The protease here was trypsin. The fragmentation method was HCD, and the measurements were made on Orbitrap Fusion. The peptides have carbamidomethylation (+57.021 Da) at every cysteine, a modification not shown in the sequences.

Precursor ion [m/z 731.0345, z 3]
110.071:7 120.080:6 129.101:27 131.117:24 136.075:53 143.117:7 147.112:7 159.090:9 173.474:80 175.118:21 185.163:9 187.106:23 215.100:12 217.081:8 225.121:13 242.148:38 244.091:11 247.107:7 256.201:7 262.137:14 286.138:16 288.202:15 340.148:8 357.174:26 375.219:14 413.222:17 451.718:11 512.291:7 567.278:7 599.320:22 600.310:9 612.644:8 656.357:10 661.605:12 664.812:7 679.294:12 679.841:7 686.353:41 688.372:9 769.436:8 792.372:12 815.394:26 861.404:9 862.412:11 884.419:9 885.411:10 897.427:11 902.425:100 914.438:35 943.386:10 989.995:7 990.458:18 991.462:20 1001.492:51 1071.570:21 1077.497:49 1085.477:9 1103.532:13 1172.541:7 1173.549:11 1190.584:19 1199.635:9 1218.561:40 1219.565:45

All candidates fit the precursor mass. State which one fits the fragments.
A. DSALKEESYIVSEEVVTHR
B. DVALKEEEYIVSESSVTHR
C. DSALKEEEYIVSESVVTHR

Which one? B, DVALKEEEYIVSESSVTHR.

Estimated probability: 0.99
Fragment matches: 902.425 y8, 136.075 imm. Y, 1001.492 y9, 1077.497 b9, 686.353 y6, 914.438 b8, 815.394 y7, 187.106 a2, 599.320 y5, 175.118 y1, 1190.584 b10, 413.222 y3, 286.138 b3, 215.100 b2, 1173.549 b10-NH3, 451.718 y8^2+, 656.357 b6, 884.419 y8-H2O, 217.081 int(SE), 512.291 y4, 110.071 imm. H, 679.841 b12-H2O^2+